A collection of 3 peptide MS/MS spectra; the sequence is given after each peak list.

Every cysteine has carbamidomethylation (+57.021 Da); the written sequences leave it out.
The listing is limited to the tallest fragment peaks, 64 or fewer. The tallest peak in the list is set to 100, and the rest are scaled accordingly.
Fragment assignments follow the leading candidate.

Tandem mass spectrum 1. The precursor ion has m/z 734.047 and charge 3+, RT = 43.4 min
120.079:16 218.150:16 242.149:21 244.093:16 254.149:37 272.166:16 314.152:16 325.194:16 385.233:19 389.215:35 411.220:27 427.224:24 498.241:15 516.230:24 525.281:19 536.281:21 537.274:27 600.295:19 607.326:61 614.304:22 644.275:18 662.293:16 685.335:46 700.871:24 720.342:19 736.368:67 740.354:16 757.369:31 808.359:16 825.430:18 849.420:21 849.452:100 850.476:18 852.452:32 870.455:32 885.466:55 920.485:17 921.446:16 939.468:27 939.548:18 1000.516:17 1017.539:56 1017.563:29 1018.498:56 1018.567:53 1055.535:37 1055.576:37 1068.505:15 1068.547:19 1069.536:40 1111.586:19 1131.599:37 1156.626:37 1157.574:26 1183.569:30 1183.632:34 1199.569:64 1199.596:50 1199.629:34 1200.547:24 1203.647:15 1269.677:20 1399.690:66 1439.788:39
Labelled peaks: y2 +AK 218.150, y4 +GN 389.215, y5 +F 536.281, y6 +A 607.326, y7 +E 736.368, y8 +L 849.452, y9 +A 920.485, y10 +P 1017.539, y11 +N 1131.599, b3 +GTL 272.166, b5 +ED 516.230, b6 +Q 644.275, b7 +I 757.369, b8 +I 870.455, b10 +QA 1069.536, b11 +N 1183.569, y10-NH3 1000.516, b3-H2O 254.149, b7-NH3 740.354, b8-H2O 852.452, internal-QAN 314.152, internal-PALE 411.220, internal-IQAN 427.224, Imm-F 120.079
Call: GTLEDQIIQANPALEAFGNAK, probability 99%

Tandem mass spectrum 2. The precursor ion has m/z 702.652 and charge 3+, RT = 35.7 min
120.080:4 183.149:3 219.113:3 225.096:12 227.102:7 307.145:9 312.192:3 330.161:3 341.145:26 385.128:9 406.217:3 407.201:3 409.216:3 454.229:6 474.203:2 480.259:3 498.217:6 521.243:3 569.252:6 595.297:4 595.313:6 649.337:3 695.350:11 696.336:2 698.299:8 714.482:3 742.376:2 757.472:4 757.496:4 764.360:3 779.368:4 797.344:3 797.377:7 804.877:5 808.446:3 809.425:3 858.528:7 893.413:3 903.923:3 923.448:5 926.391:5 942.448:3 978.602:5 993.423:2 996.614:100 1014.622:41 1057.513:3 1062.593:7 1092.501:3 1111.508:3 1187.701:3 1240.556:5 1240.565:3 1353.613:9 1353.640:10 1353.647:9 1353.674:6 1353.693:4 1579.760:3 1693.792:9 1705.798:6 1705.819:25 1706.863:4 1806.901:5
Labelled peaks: y3 +YAR 409.216, y4 +A 480.259, y6 +NT 695.350, y7 +I 808.446, y8 +D 923.448, y12-H2O 1353.674, Imm-F 120.080
Call: SQEQM(+15.99)DSFTLDINTAYAR, probability 90%

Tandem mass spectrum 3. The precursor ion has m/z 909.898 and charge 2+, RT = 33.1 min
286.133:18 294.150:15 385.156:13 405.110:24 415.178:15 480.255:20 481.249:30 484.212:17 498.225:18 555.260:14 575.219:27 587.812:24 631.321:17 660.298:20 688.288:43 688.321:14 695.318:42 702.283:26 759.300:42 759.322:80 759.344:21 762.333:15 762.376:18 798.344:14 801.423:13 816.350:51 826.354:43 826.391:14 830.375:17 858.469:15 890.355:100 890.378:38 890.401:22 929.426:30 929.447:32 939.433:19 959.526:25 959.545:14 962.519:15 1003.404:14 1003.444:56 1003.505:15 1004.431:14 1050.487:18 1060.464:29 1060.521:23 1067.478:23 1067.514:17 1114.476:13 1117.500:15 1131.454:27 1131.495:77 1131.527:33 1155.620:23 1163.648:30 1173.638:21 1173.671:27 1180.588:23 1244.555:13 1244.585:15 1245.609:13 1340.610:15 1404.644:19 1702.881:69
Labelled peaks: y2 +M(+15.99)K 294.150, y4 +GF 498.225, y6 +GM(+15.99) 702.283, y7 +G 759.322, y8 +M 890.355, y9 +I 1003.444, y10 +Q 1131.495, y11 +I 1244.585, y12 +C 1404.644, b3 +VAD 286.133, b4 +E 415.178, b5 +C 575.219, b6 +I 688.288, b7 +Q 816.350, b8 +I 929.447, b9 +M 1060.464, b10 +G 1117.500, y7-CH4SO 695.318, y8-CH4SO 826.354, y9-CH4SO 939.433, y10-NH3 1114.476, y11-CH4SO 1180.588, y12-CH4SO 1340.610, b7-H2O 798.344, a6 660.298, internal-DEC 405.110, y9 iso1 1004.431, y11 iso1 1245.609
Call: VADECIQIMGGM(+15.99)GFM(+15.99)K, probability 99%

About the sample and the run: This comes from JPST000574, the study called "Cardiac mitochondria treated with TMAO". organism=Mus musculus. Sample conditions: run type: fraction series; material: cardiac mitochondria; extract: SDS-PAGE in-gel tryptic digest. Proteolysis was carried out with trypsin. Run on TripleTOF 5600.